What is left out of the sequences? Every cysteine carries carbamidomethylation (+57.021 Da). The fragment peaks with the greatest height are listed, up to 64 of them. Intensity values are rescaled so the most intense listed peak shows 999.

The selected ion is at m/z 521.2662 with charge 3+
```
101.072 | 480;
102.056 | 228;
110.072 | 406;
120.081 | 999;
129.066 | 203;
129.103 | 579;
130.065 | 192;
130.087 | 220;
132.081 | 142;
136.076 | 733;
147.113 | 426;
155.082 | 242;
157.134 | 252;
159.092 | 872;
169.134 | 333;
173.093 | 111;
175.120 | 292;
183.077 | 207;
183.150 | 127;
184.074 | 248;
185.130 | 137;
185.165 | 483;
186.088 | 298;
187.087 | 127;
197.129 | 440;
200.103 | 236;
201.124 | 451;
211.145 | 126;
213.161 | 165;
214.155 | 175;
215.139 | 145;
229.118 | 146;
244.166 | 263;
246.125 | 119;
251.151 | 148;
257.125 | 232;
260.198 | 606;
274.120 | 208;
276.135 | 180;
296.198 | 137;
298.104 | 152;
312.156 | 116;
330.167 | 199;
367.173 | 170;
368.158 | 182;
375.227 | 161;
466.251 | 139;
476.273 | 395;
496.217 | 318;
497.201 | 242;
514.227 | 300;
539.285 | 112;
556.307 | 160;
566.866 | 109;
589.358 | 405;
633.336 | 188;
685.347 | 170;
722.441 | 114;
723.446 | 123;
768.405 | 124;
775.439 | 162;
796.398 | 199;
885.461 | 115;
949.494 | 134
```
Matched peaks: 147.113 y1, 260.198 y2, 375.227 y3, 476.273 y4, 589.358 y5, 775.439 y6, 949.494 y8, 200.103 b2, 257.125 b3, 514.227 b5, 129.103 y1-H2O, 130.087 y1-NH3, 466.251 y8-H2O²⁺, 183.077 b2-NH3, 367.173 b4-H2O, 368.158 b4-NH3, 496.217 b5-H2O, 497.201 b5-NH3, 101.072 a1, 312.156 int. LTD-H2O, 330.167 int. LTD, 102.056 immonium E, 159.092 immonium W
Sequences that fit: {"QAGQEVSSWLTDLK": "99%"}
Molecular formula: C68H108N18O24; Monoisotopic mass: 1560.7784 Da; Intensity explained: 42%; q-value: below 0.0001; Measured neutral mass: 1560.777 Da; Order not shown by the fragments: Q1-A2, Q4-E5

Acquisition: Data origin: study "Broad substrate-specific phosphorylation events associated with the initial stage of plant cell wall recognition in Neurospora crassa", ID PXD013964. The sample comes from Neurospora crassa. Sample details: strain: FGSC 2489; genotype: wild type; medium: Vogel's salts, pre-grown on 2% sucrose; treatment: D-xylose; dose: 2 mM; time: 2 minute. Proteins were digested with trypsin. Note that the instrument was Q Exactive.